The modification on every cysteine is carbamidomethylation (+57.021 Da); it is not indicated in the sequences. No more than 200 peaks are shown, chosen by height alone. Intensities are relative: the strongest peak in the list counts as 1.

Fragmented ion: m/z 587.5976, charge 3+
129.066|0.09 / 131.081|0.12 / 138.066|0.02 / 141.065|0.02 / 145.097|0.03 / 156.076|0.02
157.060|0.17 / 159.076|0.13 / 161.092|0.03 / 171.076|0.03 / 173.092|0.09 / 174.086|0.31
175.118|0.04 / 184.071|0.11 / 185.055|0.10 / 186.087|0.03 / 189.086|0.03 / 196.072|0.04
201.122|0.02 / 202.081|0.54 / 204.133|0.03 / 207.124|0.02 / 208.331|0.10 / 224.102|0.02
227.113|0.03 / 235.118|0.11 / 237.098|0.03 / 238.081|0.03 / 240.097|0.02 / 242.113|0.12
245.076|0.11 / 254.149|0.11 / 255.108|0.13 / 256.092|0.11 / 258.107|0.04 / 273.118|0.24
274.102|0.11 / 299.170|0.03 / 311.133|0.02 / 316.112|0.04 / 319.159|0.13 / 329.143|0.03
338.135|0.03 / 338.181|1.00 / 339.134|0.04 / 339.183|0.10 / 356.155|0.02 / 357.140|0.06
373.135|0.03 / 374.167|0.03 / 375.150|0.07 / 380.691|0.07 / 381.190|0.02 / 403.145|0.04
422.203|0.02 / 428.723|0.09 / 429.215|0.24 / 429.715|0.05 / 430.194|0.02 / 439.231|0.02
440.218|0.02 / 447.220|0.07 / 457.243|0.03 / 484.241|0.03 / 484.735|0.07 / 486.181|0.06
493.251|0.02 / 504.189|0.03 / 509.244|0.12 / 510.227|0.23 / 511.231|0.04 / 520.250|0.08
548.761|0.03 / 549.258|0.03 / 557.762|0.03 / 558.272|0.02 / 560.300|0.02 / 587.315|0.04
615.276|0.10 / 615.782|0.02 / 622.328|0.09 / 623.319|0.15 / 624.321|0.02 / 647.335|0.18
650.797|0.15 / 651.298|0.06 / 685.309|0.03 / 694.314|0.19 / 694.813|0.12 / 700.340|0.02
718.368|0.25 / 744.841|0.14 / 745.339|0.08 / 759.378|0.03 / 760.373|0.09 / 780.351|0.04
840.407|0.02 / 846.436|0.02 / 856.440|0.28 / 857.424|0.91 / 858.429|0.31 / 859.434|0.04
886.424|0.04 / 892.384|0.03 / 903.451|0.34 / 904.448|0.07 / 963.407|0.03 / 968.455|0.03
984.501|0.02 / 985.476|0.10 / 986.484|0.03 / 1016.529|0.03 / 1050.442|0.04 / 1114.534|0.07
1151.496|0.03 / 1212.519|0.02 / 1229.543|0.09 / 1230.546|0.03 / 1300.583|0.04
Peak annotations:
- y2, 338.181
- y7, 857.424
- b2, 202.081
- y7 iso1, 858.429
- a2, 174.086
- b3, 273.118
- y7(2+), 429.215
- y4, 510.227
- y12(2+), 694.314
- y11(2+), 650.797
- y5, 623.319
- y13(2+), 744.841
- b3-H2O, 255.108
- int SA, 159.076
- y12(2+) iso1, 694.813
- int SA-CO, 131.081
- b2-H2O, 184.071
- b3-NH3, 256.092
- int SAD, 274.102
- int PH, 235.118
- int DE, 245.076
- y8, 985.476
- y2 iso1, 339.183
- y10(2+), 615.276
- b2-NH3, 185.055
- y6, 760.373
- y10, 1229.543
- int AT, 173.092
- int PHIGN(+0.98), 520.250
- y13(2+) iso1, 745.339
- y6(2+), 380.691
- y9, 1114.534
- y8-NH3(2+), 484.735
- int TSAD, 375.150
- b4-NH3, 357.140
- y11(2+) iso1, 651.298
- y7(2+) iso1, 429.715
- y7 iso2, 859.434
- y14(2+), 780.351
- y4 iso1, 511.231
- int EQ, 258.107
- y1, 175.118
- y11, 1300.583
- int SADE, 403.145
- int ADE, 316.112
- y10 iso1, 1230.546
- int TS, 189.086
- int AT-CO, 145.097
- y8 iso1, 986.484
- int TS-H2O, 171.076
- y9-H2O(2+), 548.761
- y8-NH3, 968.455
- y12-H2O(2+), 685.309
- y9(2+), 557.762
- y3(2+), 227.113
- b4, 374.167
- int TS-CO, 161.092
- int DEQ, 373.135
- y9-H2O(2+) iso1, 549.258
- y10-NH3, 1212.519
- y7-NH3, 840.407
- b4-H2O, 356.155
- int PH-CO, 207.124
- int SA-H2O, 141.065
- y10(2+) iso1, 615.782
- y6(2+) iso1, 381.190
- y8(2+), 493.251
- y5 iso1, 624.321
- int EQ-H2O, 240.097
Leading candidate: NSATSADEQPHIGN(+0.98)YR
Confidence in the match: 0.99
Error: -2.9 ppm | Intensity explained: 70% | Bond coverage: 14 of 15 | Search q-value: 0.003 | Protein's organism: Homo sapiens

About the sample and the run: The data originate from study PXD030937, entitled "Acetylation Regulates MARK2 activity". The sample was prepared from Homo sapiens. Sample details: strain: 293A; material: immunopurified MARK2 gel band from transfected cells; genotype: MARK2-K82R (kinase inactive) overexpression. Proteins were digested with trypsin. Data were collected with HCD fragmentation on Q Exactive HF.